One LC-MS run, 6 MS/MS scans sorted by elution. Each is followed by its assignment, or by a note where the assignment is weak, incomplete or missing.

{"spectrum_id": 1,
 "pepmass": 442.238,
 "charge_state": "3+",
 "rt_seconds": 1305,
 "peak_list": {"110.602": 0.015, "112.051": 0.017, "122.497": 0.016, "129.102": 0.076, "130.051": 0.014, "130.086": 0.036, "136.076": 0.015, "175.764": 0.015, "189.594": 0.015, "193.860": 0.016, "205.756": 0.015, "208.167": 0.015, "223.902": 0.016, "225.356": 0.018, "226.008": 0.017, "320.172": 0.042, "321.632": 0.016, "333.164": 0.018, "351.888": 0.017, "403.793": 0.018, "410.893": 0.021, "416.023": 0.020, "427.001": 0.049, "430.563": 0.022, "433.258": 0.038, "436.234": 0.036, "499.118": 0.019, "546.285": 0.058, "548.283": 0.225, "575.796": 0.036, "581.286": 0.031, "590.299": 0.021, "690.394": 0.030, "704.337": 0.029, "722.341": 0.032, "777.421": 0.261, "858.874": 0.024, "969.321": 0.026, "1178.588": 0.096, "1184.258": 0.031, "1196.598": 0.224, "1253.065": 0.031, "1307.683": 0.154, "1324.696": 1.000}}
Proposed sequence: RYLDSSVRNSK - 0.99
Backbone bonds with an ion: 7 of 10; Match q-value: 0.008; Taxon: Homo sapiens; Residues whose order the peaks leave open: R1-Y2, V7-N9
What each peak is: 129.102 -> y1-H2O+, 130.086 -> y1-NH3+, 136.076 -> Y immonium, 320.172 -> b2+, 433.258 -> b3+, 436.234 -> p-H2O+++, 546.285 -> b9++, 548.283 -> b4+, 575.796 -> y10-H2O++, 581.286 -> b10-NH3++, 690.394 -> y6+, 704.337 -> b6-H2O+, 722.341 -> b6+, 777.421 -> y7+, 1178.588 -> b10+, 1324.696 -> p+

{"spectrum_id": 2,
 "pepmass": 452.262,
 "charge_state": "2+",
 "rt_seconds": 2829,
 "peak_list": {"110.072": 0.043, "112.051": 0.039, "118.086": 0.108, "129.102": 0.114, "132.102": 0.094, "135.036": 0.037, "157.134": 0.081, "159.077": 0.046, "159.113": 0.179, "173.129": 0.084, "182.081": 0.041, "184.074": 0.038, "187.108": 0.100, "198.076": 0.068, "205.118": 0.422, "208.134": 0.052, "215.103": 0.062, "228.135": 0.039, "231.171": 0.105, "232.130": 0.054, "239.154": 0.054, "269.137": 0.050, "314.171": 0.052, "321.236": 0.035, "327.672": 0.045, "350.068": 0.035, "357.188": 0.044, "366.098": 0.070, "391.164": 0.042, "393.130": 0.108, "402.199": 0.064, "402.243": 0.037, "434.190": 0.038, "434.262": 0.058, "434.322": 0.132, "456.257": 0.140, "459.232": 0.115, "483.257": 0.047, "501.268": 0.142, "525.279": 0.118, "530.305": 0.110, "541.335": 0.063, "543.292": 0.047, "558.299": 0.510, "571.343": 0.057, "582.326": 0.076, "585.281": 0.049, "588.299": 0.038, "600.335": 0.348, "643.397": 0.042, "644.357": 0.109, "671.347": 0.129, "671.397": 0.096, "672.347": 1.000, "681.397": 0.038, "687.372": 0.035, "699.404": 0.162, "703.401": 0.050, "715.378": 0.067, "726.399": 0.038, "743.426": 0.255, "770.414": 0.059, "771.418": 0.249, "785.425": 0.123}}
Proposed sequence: GTKDVVVSV - 0.95
Backbone bonds with an ion: 6 of 8; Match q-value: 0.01; Taxon: Homo sapiens; Residues whose order the peaks leave open: G1-T2, K3-D4
What each peak is: 118.086 -> y1+, 159.077 -> b2+, 187.108 -> y2-H2O+, 205.118 -> y2+, 314.171 -> int(DVV), 402.199 -> b4+, 483.257 -> b5-H2O+, 501.268 -> b5+, 582.326 -> b6-H2O+, 600.335 -> b6+, 681.397 -> b7-H2O+, 699.404 -> b7+

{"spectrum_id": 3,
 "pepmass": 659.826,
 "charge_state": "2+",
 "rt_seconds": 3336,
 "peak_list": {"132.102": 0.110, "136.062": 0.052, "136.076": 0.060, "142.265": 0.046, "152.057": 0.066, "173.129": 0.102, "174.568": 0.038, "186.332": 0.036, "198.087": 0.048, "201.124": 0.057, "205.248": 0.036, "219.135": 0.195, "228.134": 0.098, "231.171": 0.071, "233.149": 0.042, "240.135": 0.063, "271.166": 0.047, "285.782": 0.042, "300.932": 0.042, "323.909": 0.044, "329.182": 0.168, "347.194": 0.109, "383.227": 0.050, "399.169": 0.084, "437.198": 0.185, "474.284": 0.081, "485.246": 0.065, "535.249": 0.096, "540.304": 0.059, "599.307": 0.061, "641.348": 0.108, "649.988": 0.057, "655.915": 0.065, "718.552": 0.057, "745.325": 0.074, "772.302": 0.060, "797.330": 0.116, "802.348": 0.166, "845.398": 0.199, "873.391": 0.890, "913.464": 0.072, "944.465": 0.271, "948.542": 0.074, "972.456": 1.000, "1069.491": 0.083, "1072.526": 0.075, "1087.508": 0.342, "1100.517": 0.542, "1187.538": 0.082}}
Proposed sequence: RQAEMEGAVQSI - 0.99
Backbone bonds with an ion: 7 of 11; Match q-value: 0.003; Taxon: Homo sapiens; Residues whose order the peaks leave open: R1-E4, M5-E6
What each peak is: 132.102 -> y1+, 201.124 -> y2-H2O+, 219.135 -> y2+, 228.134 -> int(VQ), 329.182 -> y3-H2O+, 347.194 -> y3+, 437.198 -> b8++, 485.246 -> b4+, 745.325 -> b6+, 802.348 -> b7+, 845.398 -> a8+, 873.391 -> b8+, 944.465 -> a9+, 972.456 -> b9+, 1072.526 -> a10+, 1100.517 -> b10+, 1187.538 -> b11+

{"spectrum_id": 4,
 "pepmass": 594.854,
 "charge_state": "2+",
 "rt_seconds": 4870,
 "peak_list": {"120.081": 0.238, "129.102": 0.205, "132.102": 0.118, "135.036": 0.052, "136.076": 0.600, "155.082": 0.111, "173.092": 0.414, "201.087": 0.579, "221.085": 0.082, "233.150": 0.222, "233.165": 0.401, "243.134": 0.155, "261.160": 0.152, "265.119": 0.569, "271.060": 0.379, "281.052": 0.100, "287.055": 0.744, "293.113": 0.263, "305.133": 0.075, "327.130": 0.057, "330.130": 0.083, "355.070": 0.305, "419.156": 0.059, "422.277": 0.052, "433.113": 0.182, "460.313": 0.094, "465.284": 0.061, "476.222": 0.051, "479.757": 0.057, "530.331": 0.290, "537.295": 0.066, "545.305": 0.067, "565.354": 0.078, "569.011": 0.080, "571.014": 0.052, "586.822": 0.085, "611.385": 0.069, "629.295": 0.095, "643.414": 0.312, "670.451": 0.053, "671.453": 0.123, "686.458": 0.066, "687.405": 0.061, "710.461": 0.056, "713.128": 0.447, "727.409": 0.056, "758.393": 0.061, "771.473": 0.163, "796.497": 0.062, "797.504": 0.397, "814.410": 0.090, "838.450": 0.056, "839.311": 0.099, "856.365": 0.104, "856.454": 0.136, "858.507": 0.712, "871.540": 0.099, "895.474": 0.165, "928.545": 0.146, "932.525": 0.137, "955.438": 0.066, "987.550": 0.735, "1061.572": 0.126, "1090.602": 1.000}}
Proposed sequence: no reliable match
Part of the spectrum fits: AEESQIRIEL (2+), giving 132.102 -> y1+, 201.087 -> b2+, 330.130 -> b3+, 530.331 -> y4+, 643.414 -> y5+, 771.473 -> y6+, 814.410 -> b7+, 858.507 -> y7+, 987.550 -> y8+

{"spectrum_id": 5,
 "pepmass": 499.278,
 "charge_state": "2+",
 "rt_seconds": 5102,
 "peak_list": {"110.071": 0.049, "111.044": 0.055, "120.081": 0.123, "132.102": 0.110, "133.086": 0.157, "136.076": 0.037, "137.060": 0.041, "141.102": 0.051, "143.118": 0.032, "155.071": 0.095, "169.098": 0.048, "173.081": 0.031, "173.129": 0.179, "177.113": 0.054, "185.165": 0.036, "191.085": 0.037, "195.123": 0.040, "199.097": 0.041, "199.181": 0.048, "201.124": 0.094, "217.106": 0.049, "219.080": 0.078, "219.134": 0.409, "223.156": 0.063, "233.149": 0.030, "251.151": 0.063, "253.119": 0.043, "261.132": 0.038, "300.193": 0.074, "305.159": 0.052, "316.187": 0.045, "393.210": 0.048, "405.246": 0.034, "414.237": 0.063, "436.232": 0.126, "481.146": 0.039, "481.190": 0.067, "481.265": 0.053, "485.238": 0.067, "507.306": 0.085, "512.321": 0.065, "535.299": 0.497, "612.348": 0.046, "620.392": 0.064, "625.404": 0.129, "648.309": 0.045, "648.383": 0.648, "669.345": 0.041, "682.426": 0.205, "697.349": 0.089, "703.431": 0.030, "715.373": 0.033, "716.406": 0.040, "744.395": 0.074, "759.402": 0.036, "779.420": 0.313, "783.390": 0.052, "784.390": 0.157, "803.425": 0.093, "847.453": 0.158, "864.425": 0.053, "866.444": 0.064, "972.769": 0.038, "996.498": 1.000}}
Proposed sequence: HIGQVIMSI - 0.98
Backbone bonds with an ion: 6 of 8; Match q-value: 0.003; Residues whose order the peaks leave open: H1-I2, G3-Q4
What each peak is: 110.071 -> H immonium, 132.102 -> y1+, 201.124 -> y2-H2O+, 219.134 -> y2+, 223.156 -> a2+, 251.151 -> b2+, 436.232 -> b4+, 507.306 -> a5+, 535.299 -> b5+, 620.392 -> a6+, 648.383 -> b6+, 779.420 -> b7+

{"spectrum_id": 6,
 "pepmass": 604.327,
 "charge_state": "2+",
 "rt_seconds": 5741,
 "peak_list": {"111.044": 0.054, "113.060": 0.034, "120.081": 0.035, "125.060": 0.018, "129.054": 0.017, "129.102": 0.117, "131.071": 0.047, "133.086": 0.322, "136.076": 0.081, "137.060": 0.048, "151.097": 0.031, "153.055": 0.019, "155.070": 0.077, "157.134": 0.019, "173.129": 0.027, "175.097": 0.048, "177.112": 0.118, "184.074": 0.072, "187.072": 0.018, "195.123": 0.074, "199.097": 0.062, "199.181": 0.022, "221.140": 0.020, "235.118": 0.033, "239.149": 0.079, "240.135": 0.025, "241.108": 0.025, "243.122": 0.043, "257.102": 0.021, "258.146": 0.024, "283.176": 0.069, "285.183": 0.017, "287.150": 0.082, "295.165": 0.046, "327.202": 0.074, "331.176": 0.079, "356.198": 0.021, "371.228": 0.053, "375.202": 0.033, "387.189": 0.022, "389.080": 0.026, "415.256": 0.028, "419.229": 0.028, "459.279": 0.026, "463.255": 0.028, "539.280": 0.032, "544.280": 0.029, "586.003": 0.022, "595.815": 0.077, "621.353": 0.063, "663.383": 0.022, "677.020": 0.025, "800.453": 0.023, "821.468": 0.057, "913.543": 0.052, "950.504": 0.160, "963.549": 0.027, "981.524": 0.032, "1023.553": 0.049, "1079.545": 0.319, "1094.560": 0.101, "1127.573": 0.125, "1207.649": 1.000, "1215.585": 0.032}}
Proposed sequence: KEESIFWRL - 0.85; else another sequence or form - 0.15
Backbone bonds with an ion: 4 of 8; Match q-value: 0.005; Taxon: Homo sapiens; Residues whose order the peaks leave open: S4-I5, F6-L9
What each peak is: 120.081 -> F immonium, 240.135 -> b2-H2O+, 258.146 -> b2+, 387.189 -> b3+, 595.815 -> p-NH3++, 621.353 -> y4+, 821.468 -> y6+, 950.504 -> y7+, 1079.545 -> y8+, 1207.649 -> p+

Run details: The sample was sourced from Homo sapiens. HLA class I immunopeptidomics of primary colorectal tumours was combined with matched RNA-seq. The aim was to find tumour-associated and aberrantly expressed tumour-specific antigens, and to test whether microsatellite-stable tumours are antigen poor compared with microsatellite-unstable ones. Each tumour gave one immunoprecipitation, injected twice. Sample details: material: primary tumor tissue (colon); clinical group: colorectal adenocarcinoma; extract: HLA class I peptides (W6/32 immunoprecipitation). Measurement was carried out with no protease digestion. Instrument used: Orbitrap Ascend.